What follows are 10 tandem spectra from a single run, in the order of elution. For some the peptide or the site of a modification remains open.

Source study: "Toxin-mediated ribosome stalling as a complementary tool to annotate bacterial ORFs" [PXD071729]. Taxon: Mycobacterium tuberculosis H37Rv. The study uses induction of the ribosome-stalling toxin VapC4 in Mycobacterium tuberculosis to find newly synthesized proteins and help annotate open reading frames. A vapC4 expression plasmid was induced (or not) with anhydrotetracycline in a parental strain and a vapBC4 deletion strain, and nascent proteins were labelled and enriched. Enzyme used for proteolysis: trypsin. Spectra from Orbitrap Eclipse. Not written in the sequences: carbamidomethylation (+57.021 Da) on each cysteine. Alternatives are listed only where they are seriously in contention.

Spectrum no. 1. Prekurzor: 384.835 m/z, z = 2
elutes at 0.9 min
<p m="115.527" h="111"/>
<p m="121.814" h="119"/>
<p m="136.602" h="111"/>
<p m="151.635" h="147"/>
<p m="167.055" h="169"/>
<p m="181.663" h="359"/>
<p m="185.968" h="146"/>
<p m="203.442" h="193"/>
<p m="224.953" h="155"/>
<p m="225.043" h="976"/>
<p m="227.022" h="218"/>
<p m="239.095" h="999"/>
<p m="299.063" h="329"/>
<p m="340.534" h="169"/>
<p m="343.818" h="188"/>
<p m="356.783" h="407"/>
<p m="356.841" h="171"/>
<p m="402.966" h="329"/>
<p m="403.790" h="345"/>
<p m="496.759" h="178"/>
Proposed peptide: not identified

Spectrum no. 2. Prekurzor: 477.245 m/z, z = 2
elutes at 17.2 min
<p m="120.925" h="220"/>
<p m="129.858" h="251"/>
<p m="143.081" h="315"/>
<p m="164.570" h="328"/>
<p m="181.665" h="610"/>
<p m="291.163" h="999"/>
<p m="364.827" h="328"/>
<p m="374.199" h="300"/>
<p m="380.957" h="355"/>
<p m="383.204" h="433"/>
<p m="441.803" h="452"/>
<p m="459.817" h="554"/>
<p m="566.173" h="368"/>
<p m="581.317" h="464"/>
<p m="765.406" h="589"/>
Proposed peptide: STPSPHATR, tentative, 50%
Assigned peaks:
- y5, 581.32
- y5++, 291.16
- y7, 765.41
- y7++, 383.20
- y7-H2O++, 374.20

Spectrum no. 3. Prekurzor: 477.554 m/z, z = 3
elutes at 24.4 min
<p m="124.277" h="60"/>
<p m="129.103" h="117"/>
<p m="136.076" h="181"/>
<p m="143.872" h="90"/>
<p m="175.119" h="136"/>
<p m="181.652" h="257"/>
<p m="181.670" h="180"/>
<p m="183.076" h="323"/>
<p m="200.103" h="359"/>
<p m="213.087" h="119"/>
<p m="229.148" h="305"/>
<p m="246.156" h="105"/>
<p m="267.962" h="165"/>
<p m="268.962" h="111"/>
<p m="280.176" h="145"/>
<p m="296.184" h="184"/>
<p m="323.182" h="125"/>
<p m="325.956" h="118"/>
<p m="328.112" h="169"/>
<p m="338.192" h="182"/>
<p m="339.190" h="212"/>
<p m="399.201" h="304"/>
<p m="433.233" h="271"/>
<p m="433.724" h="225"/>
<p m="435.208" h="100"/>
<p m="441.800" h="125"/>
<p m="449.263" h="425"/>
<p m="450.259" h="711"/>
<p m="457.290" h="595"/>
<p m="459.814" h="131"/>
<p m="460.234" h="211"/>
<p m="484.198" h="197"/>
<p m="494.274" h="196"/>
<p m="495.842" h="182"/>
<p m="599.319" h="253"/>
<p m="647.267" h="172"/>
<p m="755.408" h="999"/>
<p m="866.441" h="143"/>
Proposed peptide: M[+15.9949]HAQYPDDPGKR, tentative, 55%
Assigned peaks:
- y1, 175.12
- y4, 457.29
- y4++, 229.15
- b4, 484.20
- b5, 647.27
- imm(Y), 136.08

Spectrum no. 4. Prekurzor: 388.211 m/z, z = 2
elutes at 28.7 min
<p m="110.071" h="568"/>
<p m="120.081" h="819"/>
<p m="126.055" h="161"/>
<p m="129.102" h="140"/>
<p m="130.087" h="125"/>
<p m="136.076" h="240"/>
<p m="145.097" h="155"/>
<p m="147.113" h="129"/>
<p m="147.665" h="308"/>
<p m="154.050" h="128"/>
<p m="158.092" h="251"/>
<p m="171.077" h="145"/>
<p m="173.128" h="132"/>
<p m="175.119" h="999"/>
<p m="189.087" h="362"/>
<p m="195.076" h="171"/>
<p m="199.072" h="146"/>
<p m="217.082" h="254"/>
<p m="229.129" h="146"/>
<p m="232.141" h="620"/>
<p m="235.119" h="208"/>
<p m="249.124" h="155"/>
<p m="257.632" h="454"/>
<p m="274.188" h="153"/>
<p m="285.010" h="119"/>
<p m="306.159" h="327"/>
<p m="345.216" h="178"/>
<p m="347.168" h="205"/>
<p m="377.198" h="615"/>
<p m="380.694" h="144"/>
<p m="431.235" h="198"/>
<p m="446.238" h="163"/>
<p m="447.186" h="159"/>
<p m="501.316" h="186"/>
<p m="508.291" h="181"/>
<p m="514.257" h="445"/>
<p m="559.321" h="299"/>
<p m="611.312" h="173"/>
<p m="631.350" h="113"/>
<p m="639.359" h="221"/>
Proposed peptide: no reliable match

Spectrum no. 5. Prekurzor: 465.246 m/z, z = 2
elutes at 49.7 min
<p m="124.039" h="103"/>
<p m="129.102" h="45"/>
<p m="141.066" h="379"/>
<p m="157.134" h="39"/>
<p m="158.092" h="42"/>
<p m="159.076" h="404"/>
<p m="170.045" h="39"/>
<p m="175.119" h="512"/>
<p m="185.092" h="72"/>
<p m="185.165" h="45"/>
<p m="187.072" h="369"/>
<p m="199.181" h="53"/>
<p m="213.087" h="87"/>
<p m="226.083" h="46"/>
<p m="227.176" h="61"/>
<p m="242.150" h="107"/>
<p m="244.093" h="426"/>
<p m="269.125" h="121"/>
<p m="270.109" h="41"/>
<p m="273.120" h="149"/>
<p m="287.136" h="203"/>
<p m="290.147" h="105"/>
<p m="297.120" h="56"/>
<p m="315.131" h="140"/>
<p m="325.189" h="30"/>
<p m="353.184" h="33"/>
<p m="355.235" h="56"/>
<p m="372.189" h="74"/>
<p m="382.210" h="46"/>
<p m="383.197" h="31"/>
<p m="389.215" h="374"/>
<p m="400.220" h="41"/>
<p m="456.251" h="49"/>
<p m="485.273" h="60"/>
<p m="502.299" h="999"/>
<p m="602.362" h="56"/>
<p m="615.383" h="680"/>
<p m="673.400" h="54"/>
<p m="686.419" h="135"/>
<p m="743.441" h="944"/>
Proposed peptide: no confident match
Part of the spectrum fits: GEGAILVDR, 2+, precursor 465.26. Ions: y1 175.12, b2 187.07, b3 244.09, y2 290.15, b4 315.13, y3 389.22, y4 502.30, y5 615.38, y6 686.42, y7 743.44

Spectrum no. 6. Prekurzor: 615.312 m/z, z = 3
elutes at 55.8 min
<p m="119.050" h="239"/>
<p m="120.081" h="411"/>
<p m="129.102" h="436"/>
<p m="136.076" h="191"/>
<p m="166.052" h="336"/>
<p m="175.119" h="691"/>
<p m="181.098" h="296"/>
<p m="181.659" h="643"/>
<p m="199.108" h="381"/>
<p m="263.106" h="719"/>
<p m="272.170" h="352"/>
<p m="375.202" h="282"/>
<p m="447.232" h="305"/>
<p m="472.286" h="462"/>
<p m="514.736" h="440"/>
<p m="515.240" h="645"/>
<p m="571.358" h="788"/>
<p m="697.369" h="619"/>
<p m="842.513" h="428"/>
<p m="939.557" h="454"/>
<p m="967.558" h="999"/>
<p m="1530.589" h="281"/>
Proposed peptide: no reliable match

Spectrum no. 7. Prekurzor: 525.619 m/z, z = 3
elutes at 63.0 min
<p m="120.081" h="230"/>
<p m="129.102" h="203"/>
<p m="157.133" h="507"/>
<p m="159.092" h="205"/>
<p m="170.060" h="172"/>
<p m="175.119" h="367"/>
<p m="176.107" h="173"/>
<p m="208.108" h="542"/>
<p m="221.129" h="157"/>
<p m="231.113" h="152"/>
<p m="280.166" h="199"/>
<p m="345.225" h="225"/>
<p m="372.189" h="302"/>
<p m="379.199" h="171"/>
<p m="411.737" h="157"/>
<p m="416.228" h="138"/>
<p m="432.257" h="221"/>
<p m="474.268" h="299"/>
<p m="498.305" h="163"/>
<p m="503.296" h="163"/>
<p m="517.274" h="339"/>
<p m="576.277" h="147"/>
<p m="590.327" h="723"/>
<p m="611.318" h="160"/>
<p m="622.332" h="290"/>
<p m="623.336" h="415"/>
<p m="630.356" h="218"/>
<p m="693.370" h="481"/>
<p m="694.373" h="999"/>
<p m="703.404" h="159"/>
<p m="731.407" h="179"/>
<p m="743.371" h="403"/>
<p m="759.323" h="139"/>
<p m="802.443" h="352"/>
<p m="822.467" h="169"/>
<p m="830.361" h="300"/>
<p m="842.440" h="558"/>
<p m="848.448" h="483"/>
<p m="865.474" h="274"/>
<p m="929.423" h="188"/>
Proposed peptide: not identified

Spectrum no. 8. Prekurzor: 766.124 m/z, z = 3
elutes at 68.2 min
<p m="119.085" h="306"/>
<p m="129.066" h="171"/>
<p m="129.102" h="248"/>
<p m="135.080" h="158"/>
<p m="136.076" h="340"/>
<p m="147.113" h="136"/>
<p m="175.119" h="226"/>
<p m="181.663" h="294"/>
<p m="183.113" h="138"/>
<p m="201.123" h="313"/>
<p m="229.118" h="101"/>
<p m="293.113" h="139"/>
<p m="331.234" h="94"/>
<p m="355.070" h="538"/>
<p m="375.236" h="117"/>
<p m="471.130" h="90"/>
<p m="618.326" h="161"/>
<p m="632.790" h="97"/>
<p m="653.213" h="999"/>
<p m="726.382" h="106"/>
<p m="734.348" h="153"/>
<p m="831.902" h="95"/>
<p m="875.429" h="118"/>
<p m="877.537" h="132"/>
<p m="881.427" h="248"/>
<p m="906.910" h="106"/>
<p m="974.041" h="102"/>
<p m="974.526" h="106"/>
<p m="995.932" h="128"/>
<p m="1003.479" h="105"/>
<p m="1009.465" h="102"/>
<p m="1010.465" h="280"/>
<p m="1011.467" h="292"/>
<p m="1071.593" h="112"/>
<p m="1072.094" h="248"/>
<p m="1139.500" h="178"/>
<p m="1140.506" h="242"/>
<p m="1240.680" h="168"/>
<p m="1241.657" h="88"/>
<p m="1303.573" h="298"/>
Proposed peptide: no reliable match

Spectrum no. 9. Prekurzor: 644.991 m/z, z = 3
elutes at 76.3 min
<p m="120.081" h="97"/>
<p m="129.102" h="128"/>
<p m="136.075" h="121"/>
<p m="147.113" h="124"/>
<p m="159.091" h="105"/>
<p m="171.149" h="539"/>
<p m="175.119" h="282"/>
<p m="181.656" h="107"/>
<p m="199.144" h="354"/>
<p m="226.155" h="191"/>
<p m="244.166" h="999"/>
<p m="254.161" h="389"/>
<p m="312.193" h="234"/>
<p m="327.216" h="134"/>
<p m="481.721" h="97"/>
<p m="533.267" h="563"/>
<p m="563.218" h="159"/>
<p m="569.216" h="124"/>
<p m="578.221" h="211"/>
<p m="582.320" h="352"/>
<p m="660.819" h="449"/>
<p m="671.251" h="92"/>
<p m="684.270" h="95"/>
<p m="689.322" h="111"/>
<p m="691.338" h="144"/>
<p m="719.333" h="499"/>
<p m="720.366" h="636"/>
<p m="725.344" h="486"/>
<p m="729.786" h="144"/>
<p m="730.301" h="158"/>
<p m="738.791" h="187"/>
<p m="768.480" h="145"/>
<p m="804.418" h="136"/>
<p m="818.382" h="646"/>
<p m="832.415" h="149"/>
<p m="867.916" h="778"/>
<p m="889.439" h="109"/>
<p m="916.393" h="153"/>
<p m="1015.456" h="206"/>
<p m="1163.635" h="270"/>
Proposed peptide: VVVWEGSANRDPSVFDR, good, 90%
Assigned peaks:
- y1, 175.12
- y6, 720.37
- y12++, 660.82
- y13++, 725.34
- y14++, 818.38
- y15++, 867.92
- b2, 199.14
- a2, 171.15
- imm(F), 120.08
- imm(W), 159.09

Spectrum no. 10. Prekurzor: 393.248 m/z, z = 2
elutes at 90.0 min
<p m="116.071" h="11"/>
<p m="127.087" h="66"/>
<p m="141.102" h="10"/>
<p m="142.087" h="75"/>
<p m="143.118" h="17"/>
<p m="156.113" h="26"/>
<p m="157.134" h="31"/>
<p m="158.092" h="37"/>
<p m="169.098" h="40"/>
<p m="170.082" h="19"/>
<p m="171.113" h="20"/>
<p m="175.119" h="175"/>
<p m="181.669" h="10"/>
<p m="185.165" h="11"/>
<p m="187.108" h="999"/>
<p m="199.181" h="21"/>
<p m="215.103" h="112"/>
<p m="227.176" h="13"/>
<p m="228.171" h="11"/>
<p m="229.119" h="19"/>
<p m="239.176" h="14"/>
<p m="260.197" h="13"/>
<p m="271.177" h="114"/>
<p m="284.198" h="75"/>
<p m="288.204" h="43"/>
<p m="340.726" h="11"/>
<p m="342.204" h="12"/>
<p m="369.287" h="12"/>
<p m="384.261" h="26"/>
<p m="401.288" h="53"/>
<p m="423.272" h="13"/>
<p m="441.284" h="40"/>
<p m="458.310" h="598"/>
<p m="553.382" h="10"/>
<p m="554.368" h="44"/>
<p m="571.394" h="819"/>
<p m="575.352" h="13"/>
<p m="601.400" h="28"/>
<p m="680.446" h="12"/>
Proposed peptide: DVLGLLR, good, 90%
Assigned peaks:
- y1, 175.12
- y2, 288.20
- y3, 401.29
- y4, 458.31
- y5, 571.39
- b2, 215.10
- y1-NH3, 158.09
- y2-NH3, 271.18
- y3-NH3, 384.26
- y4-NH3, 441.28
- y5-NH3, 554.37
- a2, 187.11
- internal LG-CO, 143.12
- internal LG, 171.11
- internal LL-CO, 199.18
- internal LL, 227.18
- internal LGL, 284.20